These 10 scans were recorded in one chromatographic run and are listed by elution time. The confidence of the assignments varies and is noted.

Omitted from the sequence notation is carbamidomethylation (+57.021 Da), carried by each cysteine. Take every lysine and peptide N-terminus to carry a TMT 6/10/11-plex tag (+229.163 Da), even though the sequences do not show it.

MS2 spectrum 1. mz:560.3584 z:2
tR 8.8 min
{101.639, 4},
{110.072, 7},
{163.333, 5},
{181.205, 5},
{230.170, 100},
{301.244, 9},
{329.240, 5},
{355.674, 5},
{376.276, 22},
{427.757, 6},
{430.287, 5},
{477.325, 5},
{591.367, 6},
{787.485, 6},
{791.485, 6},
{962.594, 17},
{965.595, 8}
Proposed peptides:
#1 VTVGSAK - 0.75
Annotation: 230.170 = whole tag, 301.244 = a1, 329.240 = b1, 376.276 = y1, 430.287 = b2, 591.367 = y4, 791.485 = y6

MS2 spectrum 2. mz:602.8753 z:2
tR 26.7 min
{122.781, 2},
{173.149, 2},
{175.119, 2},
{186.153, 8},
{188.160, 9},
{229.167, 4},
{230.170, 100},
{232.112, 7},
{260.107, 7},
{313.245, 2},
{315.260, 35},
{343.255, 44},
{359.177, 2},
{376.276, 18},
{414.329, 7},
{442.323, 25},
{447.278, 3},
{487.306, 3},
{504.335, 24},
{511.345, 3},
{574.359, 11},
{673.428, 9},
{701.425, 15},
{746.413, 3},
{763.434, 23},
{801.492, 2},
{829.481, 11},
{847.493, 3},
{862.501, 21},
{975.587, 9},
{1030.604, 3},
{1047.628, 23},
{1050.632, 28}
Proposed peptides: no confident match

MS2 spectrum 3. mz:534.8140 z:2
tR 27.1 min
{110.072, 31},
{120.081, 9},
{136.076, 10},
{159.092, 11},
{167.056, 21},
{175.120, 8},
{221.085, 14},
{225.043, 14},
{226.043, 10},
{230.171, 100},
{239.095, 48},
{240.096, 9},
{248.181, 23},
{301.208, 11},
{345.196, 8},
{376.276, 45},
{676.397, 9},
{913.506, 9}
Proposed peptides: unknown

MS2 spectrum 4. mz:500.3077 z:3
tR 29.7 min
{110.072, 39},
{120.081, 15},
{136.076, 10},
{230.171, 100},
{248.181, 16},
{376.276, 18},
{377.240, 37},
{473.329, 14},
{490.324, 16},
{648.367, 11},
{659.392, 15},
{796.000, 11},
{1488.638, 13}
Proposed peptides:
#1 FLPRPPGEK - 0.90
Protein's organism: Danio rerio
Annotation: 120.081 = immonium F, 230.171 = whole tag, 376.276 = y1, 377.240 = b1, 490.324 = b2, 659.392 = y4

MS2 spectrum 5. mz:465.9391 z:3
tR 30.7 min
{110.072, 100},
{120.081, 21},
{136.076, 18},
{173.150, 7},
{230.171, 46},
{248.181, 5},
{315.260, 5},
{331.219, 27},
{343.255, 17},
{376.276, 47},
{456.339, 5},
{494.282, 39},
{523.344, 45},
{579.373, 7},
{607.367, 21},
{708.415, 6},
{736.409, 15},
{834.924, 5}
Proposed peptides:
#1 TYLEHFK - 0.95
Protein's organism: Danio rerio
Annotation: 110.072 = immonium H, 120.081 = immonium F, 136.076 = immonium Y, 230.171 = whole tag, 331.219 = b1, 376.276 = y1, 494.282 = b2, 523.344 = y2, 579.373 = a3, 607.367 = b3, 708.415 = a4, 736.409 = b4

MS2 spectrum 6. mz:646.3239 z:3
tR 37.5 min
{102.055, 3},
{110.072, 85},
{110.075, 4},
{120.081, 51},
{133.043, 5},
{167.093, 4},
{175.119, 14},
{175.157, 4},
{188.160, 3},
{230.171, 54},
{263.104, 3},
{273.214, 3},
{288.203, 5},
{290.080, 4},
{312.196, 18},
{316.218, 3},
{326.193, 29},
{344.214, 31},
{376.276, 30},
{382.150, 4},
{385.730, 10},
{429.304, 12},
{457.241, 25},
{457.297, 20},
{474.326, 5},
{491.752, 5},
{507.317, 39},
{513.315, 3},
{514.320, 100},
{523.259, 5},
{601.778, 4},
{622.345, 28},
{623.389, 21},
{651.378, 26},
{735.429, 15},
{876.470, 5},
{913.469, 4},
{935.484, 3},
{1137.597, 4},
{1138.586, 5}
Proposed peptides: not identified

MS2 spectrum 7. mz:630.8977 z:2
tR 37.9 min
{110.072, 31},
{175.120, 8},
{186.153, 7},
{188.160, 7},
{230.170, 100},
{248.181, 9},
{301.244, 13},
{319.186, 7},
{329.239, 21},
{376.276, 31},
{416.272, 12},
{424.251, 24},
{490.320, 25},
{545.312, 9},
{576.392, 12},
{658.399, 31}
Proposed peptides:
#1 VSEILNK - 0.60
#2 VSLELGGK - 0.15
#3 VSEIINK - 0.10
#4 VSELINK - 0.10
Annotation (top candidate): 230.170 = whole tag, 301.244 = a1, 329.239 = b1, 376.276 = y1, 416.272 = b2, 490.320 = y2, 545.312 = b3, 658.399 = b4

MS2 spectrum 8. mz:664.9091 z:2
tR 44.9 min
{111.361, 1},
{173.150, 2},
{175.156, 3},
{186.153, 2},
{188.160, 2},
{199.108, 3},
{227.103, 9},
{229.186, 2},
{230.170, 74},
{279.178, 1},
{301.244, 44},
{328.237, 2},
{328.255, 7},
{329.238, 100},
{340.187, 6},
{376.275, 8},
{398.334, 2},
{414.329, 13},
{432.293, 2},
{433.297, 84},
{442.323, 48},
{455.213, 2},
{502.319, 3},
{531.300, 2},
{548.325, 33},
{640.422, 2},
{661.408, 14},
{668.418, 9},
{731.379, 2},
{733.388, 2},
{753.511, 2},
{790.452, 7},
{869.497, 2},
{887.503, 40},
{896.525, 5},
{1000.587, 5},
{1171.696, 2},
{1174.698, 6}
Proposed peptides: unassigned

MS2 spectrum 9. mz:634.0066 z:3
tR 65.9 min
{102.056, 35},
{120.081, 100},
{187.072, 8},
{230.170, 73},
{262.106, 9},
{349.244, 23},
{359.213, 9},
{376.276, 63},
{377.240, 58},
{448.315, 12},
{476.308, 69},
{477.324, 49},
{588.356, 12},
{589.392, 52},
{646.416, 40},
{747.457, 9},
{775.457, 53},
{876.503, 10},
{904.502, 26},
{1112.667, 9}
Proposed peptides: no reliable match

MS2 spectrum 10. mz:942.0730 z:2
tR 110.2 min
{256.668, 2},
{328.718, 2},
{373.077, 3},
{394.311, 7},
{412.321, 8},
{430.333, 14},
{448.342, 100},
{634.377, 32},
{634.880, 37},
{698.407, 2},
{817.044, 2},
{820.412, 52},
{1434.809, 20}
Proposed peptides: unassigned

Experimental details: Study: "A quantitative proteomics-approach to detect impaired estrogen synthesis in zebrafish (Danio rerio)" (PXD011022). The sample originates from Danio rerio. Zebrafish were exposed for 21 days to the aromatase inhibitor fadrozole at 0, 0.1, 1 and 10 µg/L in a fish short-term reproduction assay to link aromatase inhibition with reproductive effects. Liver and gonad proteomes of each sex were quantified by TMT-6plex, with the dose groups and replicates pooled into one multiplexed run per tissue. The sample: material: liver; time: 21 days exposure. The digestion used trypsin. Instrument: Q Exactive.